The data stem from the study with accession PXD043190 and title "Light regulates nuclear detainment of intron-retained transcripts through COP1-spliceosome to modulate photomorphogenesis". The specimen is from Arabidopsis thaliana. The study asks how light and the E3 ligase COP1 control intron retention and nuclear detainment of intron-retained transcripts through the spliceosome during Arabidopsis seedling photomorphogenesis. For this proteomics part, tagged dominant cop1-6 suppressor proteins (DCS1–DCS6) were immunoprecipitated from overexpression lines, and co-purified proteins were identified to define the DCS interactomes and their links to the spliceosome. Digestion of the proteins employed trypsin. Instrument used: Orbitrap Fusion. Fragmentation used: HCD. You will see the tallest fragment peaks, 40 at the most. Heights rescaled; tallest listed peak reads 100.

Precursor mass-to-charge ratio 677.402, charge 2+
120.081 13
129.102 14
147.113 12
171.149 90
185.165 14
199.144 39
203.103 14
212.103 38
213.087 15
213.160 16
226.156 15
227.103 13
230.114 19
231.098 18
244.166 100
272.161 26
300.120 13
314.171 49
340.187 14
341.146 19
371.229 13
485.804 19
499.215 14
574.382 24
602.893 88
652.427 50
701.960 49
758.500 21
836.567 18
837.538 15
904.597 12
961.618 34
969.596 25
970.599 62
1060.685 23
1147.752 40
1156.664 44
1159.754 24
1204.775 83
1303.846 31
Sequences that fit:
* VVDAPEILTVLGK	90%
Elemental formula: C62H108N14O19
Monoisotopic mass: 1352.7915 Da
Intensity explained: 18%
Backbone bonds with an ion: 4 of 12
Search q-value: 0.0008
Protein: 26S proteasome non-ATPase regulatory subunit 6 homolog (RPN7, Q93Y35)
Species: Arabidopsis thaliana
Observed mass: 1352.789 Da
Order not fixed by the main ion series: P5-G12
Fragment ions:
120.081 13 unknown
129.102 14 y1-H2O
147.113 12 y1
171.149 90 a2
185.165 14 unknown
199.144 39 b2
203.103 14 unknown
212.103 38 unknown
213.087 15 unknown
213.160 16 unknown
226.156 15 unknown
227.103 13 unknown
230.114 19 unknown
231.098 18 unknown
244.166 100 unknown
272.161 26 unknown
300.120 13 unknown
314.171 49 b3
340.187 14 unknown
341.146 19 unknown
371.229 13 unknown
485.804 19 unknown
499.215 14 unknown
574.382 24 unknown
602.893 88 unknown
652.427 50 unknown
701.960 49 unknown
758.500 21 unknown
836.567 18 unknown
837.538 15 unknown
904.597 12 unknown
961.618 34 unknown
969.596 25 y9
970.599 62 unknown
1060.685 23 unknown
1147.752 40 unknown
1156.664 44 unknown
1159.754 24 unknown
1204.775 83 unknown
1303.846 31 unknown
Probable co-eluting peptide: GATESAIVVGPTLLRPILPK (3+, m/z 678.08): b3 230.114, y2 244.166, y7 836.567, y10 1147.752, y11 1204.775, y12 1303.846